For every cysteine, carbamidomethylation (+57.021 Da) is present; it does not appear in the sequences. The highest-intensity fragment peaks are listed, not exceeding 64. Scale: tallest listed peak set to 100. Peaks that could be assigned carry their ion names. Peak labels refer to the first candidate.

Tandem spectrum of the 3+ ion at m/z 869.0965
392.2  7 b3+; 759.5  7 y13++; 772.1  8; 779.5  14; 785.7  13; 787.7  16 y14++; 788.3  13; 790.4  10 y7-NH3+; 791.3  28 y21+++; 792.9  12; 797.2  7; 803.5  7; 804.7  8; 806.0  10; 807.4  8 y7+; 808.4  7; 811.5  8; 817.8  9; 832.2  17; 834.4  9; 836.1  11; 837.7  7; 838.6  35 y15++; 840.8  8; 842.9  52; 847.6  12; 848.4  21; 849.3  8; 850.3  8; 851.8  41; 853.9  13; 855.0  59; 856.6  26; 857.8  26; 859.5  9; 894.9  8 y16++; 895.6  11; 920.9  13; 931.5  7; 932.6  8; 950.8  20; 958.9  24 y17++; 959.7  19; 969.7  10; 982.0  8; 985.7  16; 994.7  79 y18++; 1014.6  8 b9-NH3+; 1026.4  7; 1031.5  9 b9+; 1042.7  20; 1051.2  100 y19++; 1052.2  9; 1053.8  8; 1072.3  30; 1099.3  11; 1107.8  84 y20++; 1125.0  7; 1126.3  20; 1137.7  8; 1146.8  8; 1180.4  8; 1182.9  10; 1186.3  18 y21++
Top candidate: SFR(+0.98)ILAQITGTEHLTESENDNTK
ID confidence: 0.40
Observed mass: 2604.268 Da

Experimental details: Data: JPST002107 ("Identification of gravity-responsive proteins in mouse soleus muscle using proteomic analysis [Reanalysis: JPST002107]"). Sample origin: Mus musculus. Conditions of this sample: strain: C57BL/6J; material: soleus muscle; treatment: hypergravity. The protease used was trypsin. The peptides were measured on LTQ Orbitrap Elite. Fragment tolerance: 0.5 m/z.